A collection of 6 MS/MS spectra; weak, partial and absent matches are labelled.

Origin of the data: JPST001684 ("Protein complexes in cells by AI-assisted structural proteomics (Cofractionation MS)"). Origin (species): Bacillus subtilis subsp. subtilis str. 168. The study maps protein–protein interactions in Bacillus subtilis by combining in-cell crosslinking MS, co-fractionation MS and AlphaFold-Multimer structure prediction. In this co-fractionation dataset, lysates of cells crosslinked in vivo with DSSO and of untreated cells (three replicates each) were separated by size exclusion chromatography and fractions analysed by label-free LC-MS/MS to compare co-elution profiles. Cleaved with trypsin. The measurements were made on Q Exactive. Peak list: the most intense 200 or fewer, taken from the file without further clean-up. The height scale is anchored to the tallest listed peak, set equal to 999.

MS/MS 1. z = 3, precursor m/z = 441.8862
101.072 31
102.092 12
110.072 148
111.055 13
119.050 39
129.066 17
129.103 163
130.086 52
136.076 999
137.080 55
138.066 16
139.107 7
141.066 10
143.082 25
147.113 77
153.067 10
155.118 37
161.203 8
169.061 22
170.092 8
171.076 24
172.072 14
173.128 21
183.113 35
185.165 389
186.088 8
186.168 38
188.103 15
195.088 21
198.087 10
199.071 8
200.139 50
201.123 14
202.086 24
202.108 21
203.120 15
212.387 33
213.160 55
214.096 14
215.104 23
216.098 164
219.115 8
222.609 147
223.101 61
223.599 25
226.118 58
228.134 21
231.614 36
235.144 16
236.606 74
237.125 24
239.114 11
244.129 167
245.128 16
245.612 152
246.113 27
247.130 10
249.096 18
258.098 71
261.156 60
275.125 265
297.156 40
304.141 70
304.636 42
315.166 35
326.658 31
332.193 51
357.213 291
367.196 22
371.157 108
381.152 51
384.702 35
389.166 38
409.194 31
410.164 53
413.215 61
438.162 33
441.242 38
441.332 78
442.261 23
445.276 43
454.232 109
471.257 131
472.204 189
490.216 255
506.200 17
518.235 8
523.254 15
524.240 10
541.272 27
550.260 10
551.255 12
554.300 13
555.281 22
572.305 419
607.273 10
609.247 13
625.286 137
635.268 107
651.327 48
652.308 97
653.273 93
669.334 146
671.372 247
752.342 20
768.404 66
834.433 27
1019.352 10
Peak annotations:
y1 +K	147.113
y2 +N[Ammonia-loss]	244.129
y3 +L	357.213
y4 +N	471.257
y5 +T	572.305
y6 +V	671.372
y7 +Y	834.433
b2 +HH	275.125
b2++	138.066
b3 +N	389.166
b3++	195.088
b4 +T	490.216
b4++	245.612
b5 +Y	653.273
b6 +V	752.342
y1-H2O	129.103
y1-NH3	130.086
y2-H2O	226.118
y4-NH3	454.232
y5-NH3	555.281
b3-H2O	371.157
b4-H2O	472.204
b4-H2O++	236.606
b5-H2O	635.268
a2	247.130
a5	625.286
int(VT-CO)	173.128
int(VT-H2O)	183.113
int(NT-CO)	188.103
int(NT-H2O)	198.087
int(NL-CO)	200.139
int(VT)	201.123
int(NT)	216.098
int(NL)	228.134
int(VTN-H2O)	297.156
int(VTN)	315.166
imm(H)	110.072
imm(Y)	136.076
imm(Y) 13C	137.080
b4++ 13C	246.113
Proposed peptides:
1. HHNTYVTNLN[Ammonia-loss]K - 55%
2. HHNTYVTN[Ammonia-loss]LNK - 20%

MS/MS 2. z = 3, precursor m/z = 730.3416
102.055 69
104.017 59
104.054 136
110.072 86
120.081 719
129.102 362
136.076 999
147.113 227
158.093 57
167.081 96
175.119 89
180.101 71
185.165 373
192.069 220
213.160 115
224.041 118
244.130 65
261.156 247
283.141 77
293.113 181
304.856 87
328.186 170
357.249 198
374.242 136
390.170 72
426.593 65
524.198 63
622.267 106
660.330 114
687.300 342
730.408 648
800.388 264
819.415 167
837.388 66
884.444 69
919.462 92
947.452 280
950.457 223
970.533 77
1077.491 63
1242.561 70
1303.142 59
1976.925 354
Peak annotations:
y1 +K	147.113
y2 +N	261.156
y3 +I	374.242
y8	819.415
y9 +M	950.457
y11 +YE	1242.561
b6	687.300
b7 +L	800.388
b8 +F	947.452
y1-H2O	129.102
y2-NH3	244.130
a8	919.462
int(VI-CO)	185.165
int(VI)	213.160
int(YE)	293.113
imm(E)	102.055
imm(M)	104.054
imm(F)	120.081
imm(Y)	136.076
Proposed peptides:
1. TRE[Methyl]GNDLFYEMSDSGVINK - 15%
2. TR[Methyl]EGNDLFYEMSDSGVINK - 10%
3. TREGND[Methyl]LFYEMSDSGVINK - 10%

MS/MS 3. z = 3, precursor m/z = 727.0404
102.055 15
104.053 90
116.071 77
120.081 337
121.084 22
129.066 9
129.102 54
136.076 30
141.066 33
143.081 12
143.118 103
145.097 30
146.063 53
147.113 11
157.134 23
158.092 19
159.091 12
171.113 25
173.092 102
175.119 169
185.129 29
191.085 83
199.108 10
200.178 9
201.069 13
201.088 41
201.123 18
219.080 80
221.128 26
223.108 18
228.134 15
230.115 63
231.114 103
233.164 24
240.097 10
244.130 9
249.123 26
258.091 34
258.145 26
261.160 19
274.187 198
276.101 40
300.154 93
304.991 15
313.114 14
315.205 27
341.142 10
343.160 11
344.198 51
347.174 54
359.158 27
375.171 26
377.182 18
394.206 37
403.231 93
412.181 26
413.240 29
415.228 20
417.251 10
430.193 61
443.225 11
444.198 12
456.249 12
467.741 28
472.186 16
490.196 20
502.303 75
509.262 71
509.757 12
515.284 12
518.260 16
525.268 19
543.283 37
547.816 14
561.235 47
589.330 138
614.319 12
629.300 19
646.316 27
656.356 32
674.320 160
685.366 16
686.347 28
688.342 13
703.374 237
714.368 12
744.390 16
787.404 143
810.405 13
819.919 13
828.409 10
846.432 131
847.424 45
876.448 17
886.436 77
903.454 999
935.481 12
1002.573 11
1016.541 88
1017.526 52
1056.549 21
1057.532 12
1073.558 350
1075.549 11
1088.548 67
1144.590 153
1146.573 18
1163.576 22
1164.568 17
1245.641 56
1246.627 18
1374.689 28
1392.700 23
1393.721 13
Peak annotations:
y1 +R	175.119
y2 +V	274.187
y3 +E	403.231
y4 +V	502.303
y5 +S	589.330
y6 +N	703.374
y7 +E[Methyl]	846.432
y8 +G	903.454
y9 +I	1016.541
y10 +G	1073.558
y11 +A	1144.590
y12 +T	1245.641
y13 +F	1392.700
b2 +MS	219.080
b3 +G	276.101
b4 +V	375.171
b5 +D	490.196
b6 +A	561.235
b7 +I	674.320
b8 +I	787.404
b12	1163.576
y1-NH3	158.092
y6-H2O	685.366
y6-NH3	686.347
y8-NH3	886.436
y8-H2O++	443.225
y12-H2O++	614.319
y13-H2O	1374.689
y13-NH3++	688.342
y14-H2O++	744.390
b2-H2O	201.069
b3-H2O	258.091
b5-H2O	472.186
b11-H2O	1088.548
a2	191.085
a4	347.174
int(AG)	129.066
int(GI-CO)	143.118
int(TA-CO)	145.097
int(AI-CO)	157.134
int(GI)	171.113
int(TA)	173.092
int(AI)	185.129
int(GE[Methyl])	201.088
int(FT-CO)	221.128
int(GIG)	228.134
int(TAG)	230.115
int(FT-H2O)	231.114
int(IF-CO)	233.164
int(SGV)	244.130
int(FT)	249.123
int(IF)	261.160
int(DAI)	300.154
int(GVDA)	343.160
int(SGVD)	359.158
int(FTAG)	377.182
int(DAII)	413.240
int(NSVE)	430.193
imm(E)	102.055
imm(M)	104.053
imm(F)	120.081
imm(F) 13C	121.084
Proposed peptides:
1. MSGVDAIIFTAGIGE[Methyl]NSVEVR - 90%
Matched intensity: 81%
Protein match: Acetate kinase (ackA, P37877)

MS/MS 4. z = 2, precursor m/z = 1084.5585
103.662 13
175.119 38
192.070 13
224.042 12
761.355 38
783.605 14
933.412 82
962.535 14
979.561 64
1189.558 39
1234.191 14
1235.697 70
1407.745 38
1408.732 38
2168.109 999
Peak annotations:
y1 +R	175.119
y9	979.561
y11 +E[Methyl]L	1235.697
y13 +GD	1407.745
b6	761.355
b8 +GD	933.412
b10 +E[Methyl]L	1189.558
y9-NH3	962.535
parent	2168.109
Proposed peptides:
1. VFNREDGDE[Methyl]LPPGVNQLVR - 40%

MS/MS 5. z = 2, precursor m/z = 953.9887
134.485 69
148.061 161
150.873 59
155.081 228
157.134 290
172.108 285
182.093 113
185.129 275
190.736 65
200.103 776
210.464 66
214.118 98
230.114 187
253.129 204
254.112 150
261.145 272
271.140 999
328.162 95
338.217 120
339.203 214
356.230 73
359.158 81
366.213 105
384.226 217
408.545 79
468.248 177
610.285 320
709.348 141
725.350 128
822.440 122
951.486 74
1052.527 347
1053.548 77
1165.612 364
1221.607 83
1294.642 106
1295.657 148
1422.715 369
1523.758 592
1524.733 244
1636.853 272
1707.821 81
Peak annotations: no assignments
Proposed peptides: no confident match

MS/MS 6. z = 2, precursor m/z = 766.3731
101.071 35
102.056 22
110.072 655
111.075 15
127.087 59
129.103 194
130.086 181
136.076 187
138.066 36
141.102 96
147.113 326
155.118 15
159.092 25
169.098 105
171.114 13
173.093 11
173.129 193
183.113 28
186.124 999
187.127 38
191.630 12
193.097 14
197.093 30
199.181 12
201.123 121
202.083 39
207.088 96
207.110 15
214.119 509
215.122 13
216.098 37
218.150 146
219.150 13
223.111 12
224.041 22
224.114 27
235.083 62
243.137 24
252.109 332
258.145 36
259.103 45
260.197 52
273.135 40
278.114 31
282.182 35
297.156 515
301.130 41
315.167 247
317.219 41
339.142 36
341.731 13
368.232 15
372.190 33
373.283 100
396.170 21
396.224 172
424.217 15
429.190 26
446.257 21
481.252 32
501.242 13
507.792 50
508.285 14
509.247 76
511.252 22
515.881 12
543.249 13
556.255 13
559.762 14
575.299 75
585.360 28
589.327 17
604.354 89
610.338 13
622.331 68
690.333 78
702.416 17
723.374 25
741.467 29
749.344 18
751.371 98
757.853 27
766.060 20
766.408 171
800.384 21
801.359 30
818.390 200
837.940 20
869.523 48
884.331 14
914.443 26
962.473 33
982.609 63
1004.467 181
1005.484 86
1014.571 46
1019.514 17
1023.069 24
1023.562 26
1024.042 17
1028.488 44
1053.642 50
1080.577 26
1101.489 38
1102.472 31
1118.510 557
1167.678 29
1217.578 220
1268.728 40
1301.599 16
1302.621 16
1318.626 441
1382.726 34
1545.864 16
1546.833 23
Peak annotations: no assignments
Proposed peptides: unassigned